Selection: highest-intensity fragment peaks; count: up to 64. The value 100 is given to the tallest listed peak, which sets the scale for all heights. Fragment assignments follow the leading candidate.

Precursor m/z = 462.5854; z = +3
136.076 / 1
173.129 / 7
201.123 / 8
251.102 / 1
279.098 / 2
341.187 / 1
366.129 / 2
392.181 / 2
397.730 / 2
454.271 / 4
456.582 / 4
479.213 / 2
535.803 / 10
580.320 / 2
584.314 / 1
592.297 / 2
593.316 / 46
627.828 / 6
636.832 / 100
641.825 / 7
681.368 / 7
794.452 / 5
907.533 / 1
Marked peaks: 580.320: y4 | 681.368: y5 | 341.187: y5^2 | 794.452: y6 | 397.730: y6^2 | 907.533: y7 | 454.271: y7^2 | 535.803: y8^2 | 593.316: y9^2 | 636.832: y10^2 | 201.123: b2 | 479.213: b4 | 592.297: b5 | 584.314: y9-H2O^2 | 627.828: y10-H2O^2 | 173.129: a2 | 456.582: parent-H2O^3 | 251.102: internal-DY-CO | 279.098: internal-DY | 366.129: internal-SDY | 392.181: internal-DYL | 136.076: Y immonium
ID: LSDYLLTNYRK, 99%
Modifications: none
Formula: C63H100N16O19
Calculated mass: 1384.7351 Da
Mass error: -0.5 ppm
Matched intensity: 97%
Backbone bonds with an ion: 7 of 10
Order not fixed by the main ion series: N8-K11

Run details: Conditions of this sample: run type: standard. Frag. method: HCD. These are synthetic peptides, not a digest.